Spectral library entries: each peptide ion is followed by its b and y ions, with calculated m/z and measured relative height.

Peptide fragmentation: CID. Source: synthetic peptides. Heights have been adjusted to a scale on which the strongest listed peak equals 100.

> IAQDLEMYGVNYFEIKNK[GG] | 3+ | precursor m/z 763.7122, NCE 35
261.156	10	y1
313.187	11	b3
375.199	18	y2
428.214	14	b4
446.748	6	y6++
503.294	40	y3
528.280	7	y7++
541.298	24	b5
585.301	12	y8++
616.378	38	y4
634.835	8	y9++
663.346	36	y10++
670.341	21	b6
744.878	58	y11++
745.420	71	y5
801.381	18	b7
810.398	54	y12++
874.919	89	y13++
892.489	45	y6
931.461	37	y14++
957.969	1	b16++
964.444	18	b8
988.975	100	y15++
1014.990	5	b17++
1021.466	11	b9
1053.004	81	y16++
1055.552	12	y7
1088.523	35	y17++
1120.534	13	b10
1169.595	12	y8
1234.577	10	b11
1325.685	4	y10
1397.641	10	b12
1488.748	1	y11
1673.752	2	b14

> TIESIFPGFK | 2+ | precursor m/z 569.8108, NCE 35
215.139	25	b2
294.181	2	y2
344.182	10	b3
351.203	2	y3
354.708	2	y6++
431.214	4	b4
448.255	22	y4
462.745	8	y8++
519.287	3	y9++
544.298	14	b5
595.324	45	y5
691.366	6	b6
708.408	9	y6
795.440	28	y7
845.440	2	b8
924.483	100	y8
992.509	3	b9

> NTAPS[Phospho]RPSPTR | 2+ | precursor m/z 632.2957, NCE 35
216.098	7	b2
287.135	8	b3
354.147	10	b6++
357.206	4	y6++
373.219	6	y3
440.705	100	y7++
489.232	37	y8++
494.716	2	b9++
524.750	33	y9++
545.240	3	b10++
551.186	4	b5
557.304	35	y5
575.274	49	y10++
707.287	21	b6
713.405	13	y6
880.404	3	y7
891.372	4	b8
977.456	24	y8
1048.494	2	y9
1089.472	4	b10

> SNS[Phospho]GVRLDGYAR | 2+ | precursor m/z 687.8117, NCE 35
246.156	2	y2
341.139	2	b6++
426.102	9	b4
466.241	66	y4
475.264	3	y8++
503.775	100	y9++
525.170	2	b5
565.237	2	b10++
581.268	5	y5
587.274	19	y10++
600.756	6	b11++
644.296	6	y11++
681.272	4	b6
694.352	7	y6
794.356	4	b7
850.453	2	y7
909.383	31	b8
966.404	1	b9
1129.467	1	b10
1200.505	3	b11